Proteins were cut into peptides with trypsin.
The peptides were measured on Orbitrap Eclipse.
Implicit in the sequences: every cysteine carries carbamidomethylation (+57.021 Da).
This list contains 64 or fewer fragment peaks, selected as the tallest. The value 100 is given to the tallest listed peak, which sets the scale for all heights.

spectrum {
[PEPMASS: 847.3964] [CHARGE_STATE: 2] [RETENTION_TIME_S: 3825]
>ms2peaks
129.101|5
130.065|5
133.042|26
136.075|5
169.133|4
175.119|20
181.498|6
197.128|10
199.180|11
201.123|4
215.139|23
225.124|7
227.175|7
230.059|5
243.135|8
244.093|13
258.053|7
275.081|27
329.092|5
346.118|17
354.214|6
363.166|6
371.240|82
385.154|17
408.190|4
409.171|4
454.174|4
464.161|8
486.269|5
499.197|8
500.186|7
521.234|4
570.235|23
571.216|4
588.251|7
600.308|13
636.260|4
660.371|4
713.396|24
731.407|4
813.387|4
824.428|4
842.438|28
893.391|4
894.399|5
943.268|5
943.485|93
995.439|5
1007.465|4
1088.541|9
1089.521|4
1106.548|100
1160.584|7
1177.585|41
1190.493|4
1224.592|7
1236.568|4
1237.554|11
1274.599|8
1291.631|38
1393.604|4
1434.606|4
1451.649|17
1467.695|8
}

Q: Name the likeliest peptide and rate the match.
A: ELCNAYTELNDPVR [secure, 99%]

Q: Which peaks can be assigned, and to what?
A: 175.119: y1, 371.240: y3, 486.269: y4, 600.308: y5, 713.396: y6, 842.438: y7, 943.485: y8, 1106.548: y9, 1177.585: y10, 1291.631: y11, 1451.649: y12, 243.135: b2, 588.251: b5, 354.214: y3-17, 824.428: y7-18, 1088.541: y9-18, 1089.521: y9-17, 1274.599: y11-17, 225.124: b2-18, 385.154: b3-18, 499.197: b4-18, 500.186: b4-17, 570.235: b5-18, 571.216: b5-17, 215.139: a2, 169.133: int. PV-28, 197.128: int. PV, 275.081: int. CN, 346.118: int. CNA, 133.042: Imm-C(cam), 136.075: Imm-Y

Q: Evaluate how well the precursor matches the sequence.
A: theoretical_mz=847.3961; error=+0.3 ppm.

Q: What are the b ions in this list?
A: b2 and b5.

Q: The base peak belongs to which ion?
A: At m/z 1106.548: y9, corresponding to the last 9 residues (YTELNDPVR), charge 1+.